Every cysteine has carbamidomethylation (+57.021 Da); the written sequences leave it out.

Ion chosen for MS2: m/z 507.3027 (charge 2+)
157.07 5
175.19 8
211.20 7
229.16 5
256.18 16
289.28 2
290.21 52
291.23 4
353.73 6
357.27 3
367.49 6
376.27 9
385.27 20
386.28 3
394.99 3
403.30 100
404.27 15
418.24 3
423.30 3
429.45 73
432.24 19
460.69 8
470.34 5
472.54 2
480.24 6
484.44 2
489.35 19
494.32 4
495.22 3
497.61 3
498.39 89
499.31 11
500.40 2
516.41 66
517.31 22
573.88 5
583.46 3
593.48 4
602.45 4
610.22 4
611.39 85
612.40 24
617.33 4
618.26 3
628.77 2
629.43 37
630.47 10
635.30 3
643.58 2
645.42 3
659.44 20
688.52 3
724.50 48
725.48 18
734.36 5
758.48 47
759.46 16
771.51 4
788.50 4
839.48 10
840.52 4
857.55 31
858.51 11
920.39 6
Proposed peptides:
* GVVELLIDR	low
* GVVELLLDR	low
Neutral mass: 1012.591 Da
Fragment assignments under the best match:
* 175.19 = y1
* 256.18 = b3
* 290.21 = y2
* 357.27 = a4
* 385.27 = b4
* 403.30 = y3
* 404.27 = y3 iso1
* 429.45 = y7^2
* 480.24 = b5-H2O
* 516.41 = y4
* 517.31 = y4 iso1
* 583.46 = a6
* 593.48 = b6-H2O
* 611.39 = b6
* 629.43 = y5
* 630.47 = y5 iso1
* 724.50 = b7
* 725.48 = b7 iso1
* 758.48 = y6
* 759.46 = y6 iso1
* 839.48 = b8
* 857.55 = y7
* 858.51 = y7 iso1

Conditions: The sample comes from Eubacterium limosum. The study asks which enzymes let the human gut acetogen Eubacterium limosum demethylate proline betaine to N-methyl proline. Cells grown on defined medium with proline betaine were profiled by proteomics, and the proteomes were compared with lactate-grown cells to find the proline betaine:tetrahydrofolate methyltransferase system. Proteolysis was carried out with trypsin. These spectra were measured on Orbitrap Fusion. The fragment scans are low resolution (about ±0.5 m/z).